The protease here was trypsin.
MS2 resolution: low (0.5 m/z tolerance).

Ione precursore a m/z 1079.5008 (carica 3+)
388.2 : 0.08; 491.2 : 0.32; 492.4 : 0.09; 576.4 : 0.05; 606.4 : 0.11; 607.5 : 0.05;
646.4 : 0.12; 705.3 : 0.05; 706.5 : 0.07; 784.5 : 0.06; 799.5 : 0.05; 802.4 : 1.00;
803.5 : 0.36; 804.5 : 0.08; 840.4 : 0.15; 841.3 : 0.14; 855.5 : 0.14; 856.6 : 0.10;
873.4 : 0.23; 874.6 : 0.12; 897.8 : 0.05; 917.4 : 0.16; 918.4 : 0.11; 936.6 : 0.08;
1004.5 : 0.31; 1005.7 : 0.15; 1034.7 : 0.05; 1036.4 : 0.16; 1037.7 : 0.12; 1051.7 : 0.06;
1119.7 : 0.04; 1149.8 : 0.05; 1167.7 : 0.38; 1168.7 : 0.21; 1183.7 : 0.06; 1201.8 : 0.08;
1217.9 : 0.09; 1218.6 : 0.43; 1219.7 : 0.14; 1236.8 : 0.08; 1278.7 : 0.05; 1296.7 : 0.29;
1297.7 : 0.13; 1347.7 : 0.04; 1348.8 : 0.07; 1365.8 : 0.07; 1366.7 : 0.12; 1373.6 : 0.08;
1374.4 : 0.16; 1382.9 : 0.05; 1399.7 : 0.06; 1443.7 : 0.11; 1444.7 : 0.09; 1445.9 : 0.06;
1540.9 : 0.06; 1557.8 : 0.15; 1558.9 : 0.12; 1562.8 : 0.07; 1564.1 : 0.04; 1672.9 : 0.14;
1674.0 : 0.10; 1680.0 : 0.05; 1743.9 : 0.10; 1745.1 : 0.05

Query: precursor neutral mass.
Using (m/z − 1.00728) × 3, the mass is 3235.481 Da.

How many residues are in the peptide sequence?
29 amino acid residues.

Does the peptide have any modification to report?
Yes. Mods: cyclisation to pyroglutamate on the N-terminus.

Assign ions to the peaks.
y(5) 491.2
y(6) 606.4
y(7) 705.3
y(8) 802.4
y(9) 917.4
y(10) 1004.5
y(11) 1167.7
y(12) 1296.7
y(13) 1443.7
y(14) 1557.8
y(15) 1672.9
y(16) 1743.9
y(17)++ 936.6
b(6) 646.4
b(8) 873.4
b(9) 1036.4
b(11) 1236.8
b(12) 1365.8
b(15) 1680.0
b(15)++ 840.4
b(16)++ 897.8
b(21)++ 1217.9
b(24)++ 1373.6
y(8)-H2O 784.5
y(12)-H2O 1278.7
b(8)-H2O 855.5
b(10)-H2O 1119.7
b(12)-H2O 1347.7
y(5) isotope 492.4
y(6) isotope 607.5
y(8) isotope 803.5
b(8) isotope 874.6
y(9) isotope 918.4
y(10) isotope 1005.7
y(11) isotope 1168.7
y(12) isotope 1297.7
y(13) isotope 1444.7
y(14) isotope 1558.9
y(15) isotope 1674.0
y(16) isotope 1745.1

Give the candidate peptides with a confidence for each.
(-17.03)-QFSANDKVYTVEKADNFEYSDPVDGSISK (99%)

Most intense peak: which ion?
Ion y(8) is the peak at m/z 802.4: the last 8 residues (PVDGSISK), charge 1+.

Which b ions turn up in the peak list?
b6, b8, b9, b11, b12, b15, b16, b21 and b24.